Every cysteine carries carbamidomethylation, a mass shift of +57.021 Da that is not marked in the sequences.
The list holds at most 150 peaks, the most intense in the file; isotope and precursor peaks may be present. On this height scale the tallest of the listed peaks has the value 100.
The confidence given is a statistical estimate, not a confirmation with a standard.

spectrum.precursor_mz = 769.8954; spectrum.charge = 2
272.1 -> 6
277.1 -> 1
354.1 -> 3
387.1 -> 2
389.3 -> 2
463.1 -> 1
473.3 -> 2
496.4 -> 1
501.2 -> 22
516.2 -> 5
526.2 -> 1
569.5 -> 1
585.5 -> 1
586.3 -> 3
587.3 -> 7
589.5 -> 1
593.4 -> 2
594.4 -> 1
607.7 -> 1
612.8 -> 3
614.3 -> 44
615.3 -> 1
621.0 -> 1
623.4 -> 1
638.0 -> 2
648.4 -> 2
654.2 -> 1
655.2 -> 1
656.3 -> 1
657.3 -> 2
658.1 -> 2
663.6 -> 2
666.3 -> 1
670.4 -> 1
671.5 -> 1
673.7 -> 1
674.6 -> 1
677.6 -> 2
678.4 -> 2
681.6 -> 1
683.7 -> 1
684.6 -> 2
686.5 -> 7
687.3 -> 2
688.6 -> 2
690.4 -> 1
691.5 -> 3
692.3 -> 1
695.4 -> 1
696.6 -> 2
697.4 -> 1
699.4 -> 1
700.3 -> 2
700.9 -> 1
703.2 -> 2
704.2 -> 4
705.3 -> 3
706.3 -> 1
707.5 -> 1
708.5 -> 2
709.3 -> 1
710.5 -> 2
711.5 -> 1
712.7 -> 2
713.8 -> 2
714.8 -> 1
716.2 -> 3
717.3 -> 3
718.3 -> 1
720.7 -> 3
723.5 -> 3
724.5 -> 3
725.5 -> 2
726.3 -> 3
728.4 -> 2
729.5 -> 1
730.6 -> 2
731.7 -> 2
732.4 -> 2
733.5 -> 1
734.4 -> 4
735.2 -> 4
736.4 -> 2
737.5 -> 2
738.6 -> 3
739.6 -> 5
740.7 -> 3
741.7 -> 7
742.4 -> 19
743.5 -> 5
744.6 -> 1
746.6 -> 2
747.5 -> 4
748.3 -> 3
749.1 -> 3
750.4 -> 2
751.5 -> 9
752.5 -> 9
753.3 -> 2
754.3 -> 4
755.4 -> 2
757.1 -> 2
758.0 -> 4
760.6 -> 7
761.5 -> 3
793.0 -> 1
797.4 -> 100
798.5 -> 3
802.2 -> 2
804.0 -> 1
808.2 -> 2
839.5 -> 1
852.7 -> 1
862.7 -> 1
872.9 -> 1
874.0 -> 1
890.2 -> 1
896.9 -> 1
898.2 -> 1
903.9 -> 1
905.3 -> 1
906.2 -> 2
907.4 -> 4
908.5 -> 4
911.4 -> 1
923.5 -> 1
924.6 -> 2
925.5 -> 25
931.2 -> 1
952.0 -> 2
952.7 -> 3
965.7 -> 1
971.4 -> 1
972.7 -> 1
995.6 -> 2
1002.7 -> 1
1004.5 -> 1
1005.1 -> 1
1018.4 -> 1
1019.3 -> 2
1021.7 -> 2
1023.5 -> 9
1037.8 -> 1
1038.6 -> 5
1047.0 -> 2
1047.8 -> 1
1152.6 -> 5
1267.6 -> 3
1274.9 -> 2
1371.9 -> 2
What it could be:
#1 (-17.03)-QLEFLQPLAEDPR: almost certain, 99%
PTMs: cyclisation to pyroglutamate on the N-terminus; Elemental formula: C70H107N17O22; Theoretical neutral mass: 1537.7777 Da; Error: -0.9 ppm; Intensity explained: 52%; Source protein: Carbohydrate sulfotransferase 3 (CHST3, Q7LGC8); Protein positions: 279-291; Neutral mass: 1537.776 Da; Residues whose order the peaks leave open: Q1-E3, P7-L8, P12-R13
Peaks accounted for: 272.1 y2 | 387.1 y3 | 516.2 y4 | 587.3 y5 | 797.4 y7 | 925.5 y8 | 1038.6 y9 | 593.4 y10++ | 354.1 b3 | 501.2 b4 | 614.3 b5 | 742.4 b6 | 952.7 b8 | 1023.5 b9 | 1152.6 b10 | 1267.6 b11 | 907.4 y8-H2O | 586.3 a5 | 615.3 b5 isotope | 743.5 b6 isotope | 798.5 y7 isotope

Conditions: This one is from Homo sapiens. Conditions of this sample: material: nucleus pulposus tissue; extract: total protein (RIPA and 2% SDS), SDS-PAGE pre-fractionated. Enzyme: trypsin. Which instrument and fragmentation? LTQ Orbitrap Velos and CID. The fragment scans are low resolution (about ±0.5 m/z).